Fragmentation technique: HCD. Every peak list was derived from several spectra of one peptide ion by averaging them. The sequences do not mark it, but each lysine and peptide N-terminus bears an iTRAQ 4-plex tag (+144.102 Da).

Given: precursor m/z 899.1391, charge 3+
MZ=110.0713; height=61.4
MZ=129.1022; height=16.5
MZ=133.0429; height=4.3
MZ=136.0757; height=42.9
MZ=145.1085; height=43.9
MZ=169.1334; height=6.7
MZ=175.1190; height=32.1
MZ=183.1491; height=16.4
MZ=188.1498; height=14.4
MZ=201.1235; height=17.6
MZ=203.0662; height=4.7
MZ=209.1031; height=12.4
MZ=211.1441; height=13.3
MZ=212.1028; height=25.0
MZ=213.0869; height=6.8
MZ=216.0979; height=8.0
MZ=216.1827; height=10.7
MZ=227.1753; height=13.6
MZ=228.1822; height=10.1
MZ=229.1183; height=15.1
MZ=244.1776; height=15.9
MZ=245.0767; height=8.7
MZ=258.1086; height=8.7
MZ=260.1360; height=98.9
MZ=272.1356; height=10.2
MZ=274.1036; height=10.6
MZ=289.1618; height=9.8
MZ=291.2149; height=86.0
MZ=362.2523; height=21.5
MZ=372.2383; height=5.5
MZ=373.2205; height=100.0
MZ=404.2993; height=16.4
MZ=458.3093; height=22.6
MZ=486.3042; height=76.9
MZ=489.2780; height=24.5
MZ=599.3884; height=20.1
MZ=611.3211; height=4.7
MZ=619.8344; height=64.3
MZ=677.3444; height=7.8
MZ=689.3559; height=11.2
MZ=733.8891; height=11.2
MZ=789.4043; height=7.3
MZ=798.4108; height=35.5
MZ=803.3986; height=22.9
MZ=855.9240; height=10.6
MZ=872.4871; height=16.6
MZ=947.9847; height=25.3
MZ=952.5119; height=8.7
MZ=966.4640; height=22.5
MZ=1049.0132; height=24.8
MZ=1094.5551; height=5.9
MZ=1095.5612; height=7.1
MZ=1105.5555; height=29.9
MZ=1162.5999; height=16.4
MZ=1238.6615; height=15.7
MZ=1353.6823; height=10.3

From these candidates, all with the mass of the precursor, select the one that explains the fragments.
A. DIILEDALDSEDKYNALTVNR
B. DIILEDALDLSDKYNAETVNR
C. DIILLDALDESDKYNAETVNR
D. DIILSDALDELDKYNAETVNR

D
For the b and y ions, the match counts are 10 for A, 16 for B, 16 for C and 21 for D.

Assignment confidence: almost certain, 99%
Fragment assignments: 136.0757 immonium Y, 145.1085 cleaved tag, 175.1190 y1, 201.1235 internal LS, 203.0662 internal SD, 227.1753 internal II, 229.1183 internal LD, 245.0767 internal DE, 260.1360 b1, 272.1356 y2-NH3, 274.1036 internal SDA, 289.1618 y2, 373.2205 b2, 458.3093 a3, 486.3042 b3, 489.2780 y4, 599.3884 b4, 611.3211 y9-NH3++, 619.8344 y9++, 677.3444 y10++, 689.3559 y6, 733.8891 y11++, 789.4043 y12-H2O++, 798.4108 y12++, 803.3986 y7, 855.9240 y13++, 872.4871 b7, 947.9847 y15++, 966.4640 y8, 1049.0132 y17++, 1095.5612 b17-NH3++, 1105.5555 y18++, 1238.6615 y9, 1353.6823 y10